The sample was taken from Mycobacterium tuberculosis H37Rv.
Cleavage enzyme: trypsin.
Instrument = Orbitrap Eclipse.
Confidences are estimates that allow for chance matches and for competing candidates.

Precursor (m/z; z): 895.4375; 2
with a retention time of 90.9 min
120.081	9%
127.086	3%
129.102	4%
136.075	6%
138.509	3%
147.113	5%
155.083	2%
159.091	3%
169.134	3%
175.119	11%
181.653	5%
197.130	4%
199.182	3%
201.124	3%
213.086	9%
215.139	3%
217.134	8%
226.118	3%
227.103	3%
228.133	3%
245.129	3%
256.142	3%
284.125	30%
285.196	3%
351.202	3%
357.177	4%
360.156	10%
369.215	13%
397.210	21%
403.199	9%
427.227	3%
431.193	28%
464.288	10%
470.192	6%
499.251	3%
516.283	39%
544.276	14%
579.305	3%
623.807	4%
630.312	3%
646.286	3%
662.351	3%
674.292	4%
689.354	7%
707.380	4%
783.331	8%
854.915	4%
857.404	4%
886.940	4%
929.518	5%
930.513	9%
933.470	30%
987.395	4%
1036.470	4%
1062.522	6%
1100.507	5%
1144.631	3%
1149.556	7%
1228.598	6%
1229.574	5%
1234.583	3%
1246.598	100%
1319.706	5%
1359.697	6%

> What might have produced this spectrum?
FPDALPSEPEQDGFIK
Posterior probability: 99%

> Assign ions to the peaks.
1246.598: y11; 516.283: a5; 284.125: int. PDA; 933.470: y8; 431.193: b4; 397.210: int. PDAL; 544.276: b5; 369.215: int. ALPS; 464.288: y4; 360.156: b3; 120.081: imm(F); 213.086: int. PD; 403.199: a4; 217.134: a2; 1149.556: y10; 689.354: y6-H2O; 1062.522: y9; 1359.697: y12; 470.192: int. PEQD; 1228.598: y11-H2O; 1229.574: y11-NH3; 147.113: y1; 707.380: y6; 129.102: y1-H2O; 886.940: p-NH3++; 623.807: y11++; 857.404: b8; 227.103: int. EP; 579.305: y5; 245.129: b2

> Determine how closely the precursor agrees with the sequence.
The mass error is +1.9 ppm, as the calculated m/z is 895.4358.

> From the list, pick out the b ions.
b2, b3, b4, b5 and b8.

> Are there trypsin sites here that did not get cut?
None were missed.

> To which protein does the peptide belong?
Uncharacterized membrane protein Rv3835 (Rv3835, P9WKW5), residues 265 to 280.